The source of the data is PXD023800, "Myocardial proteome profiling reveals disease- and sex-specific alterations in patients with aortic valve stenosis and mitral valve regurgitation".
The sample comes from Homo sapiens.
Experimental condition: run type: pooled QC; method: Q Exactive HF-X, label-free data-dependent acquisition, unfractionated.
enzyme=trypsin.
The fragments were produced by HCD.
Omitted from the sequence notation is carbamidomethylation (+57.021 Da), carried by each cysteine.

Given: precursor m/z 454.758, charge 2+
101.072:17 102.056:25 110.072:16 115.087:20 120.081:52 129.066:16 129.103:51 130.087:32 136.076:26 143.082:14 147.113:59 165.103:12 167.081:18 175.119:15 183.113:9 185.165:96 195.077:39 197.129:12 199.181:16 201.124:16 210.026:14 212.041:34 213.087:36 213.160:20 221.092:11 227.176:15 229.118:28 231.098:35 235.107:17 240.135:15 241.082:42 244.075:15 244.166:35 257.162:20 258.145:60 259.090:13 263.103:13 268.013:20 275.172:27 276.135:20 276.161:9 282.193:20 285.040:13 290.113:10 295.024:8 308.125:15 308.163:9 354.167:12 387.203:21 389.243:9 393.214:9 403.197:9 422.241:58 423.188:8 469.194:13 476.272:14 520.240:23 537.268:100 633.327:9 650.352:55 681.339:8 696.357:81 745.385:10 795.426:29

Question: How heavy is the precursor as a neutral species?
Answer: 907.501 Da [(m/z − 1.00728) × 2].

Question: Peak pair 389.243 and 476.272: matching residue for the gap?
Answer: Difference 87.029, in line with serine (S) (residue mass 87.032).

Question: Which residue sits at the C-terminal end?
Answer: It is lysine (K).

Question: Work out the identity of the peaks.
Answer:
  147.113 y(1)
  389.243 y(3)
  476.272 y(4)
  696.357 y(6)
  795.426 y(7)
  213.160 b(2)
  129.103 y(1)-18
  130.087 y(1)-17
  258.145 y(2)-18
  185.165 a(2)
  290.113 int(GYS-18)
  308.125 int(GYS)
  102.056 imm E
  136.076 imm Y

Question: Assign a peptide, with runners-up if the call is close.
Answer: IVGYSIEK
Match probability: 99%
Lower-ranked matches: none found

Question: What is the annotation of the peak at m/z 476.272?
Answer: That's y(4) at m/z 476.272, in other words the last 4 residues (SIEK), charge 1+.